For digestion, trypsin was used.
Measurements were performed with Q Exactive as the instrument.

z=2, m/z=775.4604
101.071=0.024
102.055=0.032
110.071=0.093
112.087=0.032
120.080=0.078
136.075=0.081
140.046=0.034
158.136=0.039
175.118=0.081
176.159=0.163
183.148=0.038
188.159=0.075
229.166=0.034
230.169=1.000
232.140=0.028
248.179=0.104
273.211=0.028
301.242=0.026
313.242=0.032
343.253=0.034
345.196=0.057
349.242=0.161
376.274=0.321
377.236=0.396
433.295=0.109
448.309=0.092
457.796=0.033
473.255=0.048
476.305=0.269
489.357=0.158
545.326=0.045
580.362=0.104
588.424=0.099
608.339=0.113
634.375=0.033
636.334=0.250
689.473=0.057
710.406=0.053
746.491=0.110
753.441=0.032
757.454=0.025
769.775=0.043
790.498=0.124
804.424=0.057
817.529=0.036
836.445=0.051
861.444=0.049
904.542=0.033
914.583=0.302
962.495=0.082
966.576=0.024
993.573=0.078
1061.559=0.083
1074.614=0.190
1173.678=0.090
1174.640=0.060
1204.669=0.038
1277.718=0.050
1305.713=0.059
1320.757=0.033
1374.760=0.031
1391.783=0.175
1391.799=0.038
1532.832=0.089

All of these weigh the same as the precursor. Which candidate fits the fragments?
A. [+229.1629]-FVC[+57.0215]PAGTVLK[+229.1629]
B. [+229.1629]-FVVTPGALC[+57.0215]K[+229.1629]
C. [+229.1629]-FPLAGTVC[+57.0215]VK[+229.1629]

The answer is A, [+229.1629]-FVC[+57.0215]PAGTVLK[+229.1629]. Matched b and y ions stand at 18 for A, 6 for B and 4 for C.

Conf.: 99%
Peak annotations: 120.080 -> imm F, 230.169 -> cleaved tag, 349.242 -> a1, 376.274 -> y1, 377.236 -> b1, 448.309 -> a2, 457.796 -> y7++, 476.305 -> b2, 489.357 -> y2, 588.424 -> y3, 608.339 -> a3, 636.334 -> b3, 689.473 -> y4, 746.491 -> y5, 804.424 -> b5, 817.529 -> y6, 861.444 -> b6, 914.583 -> y7, 962.495 -> b7, 1061.559 -> b8, 1074.614 -> y8, 1173.678 -> y9, 1174.640 -> b9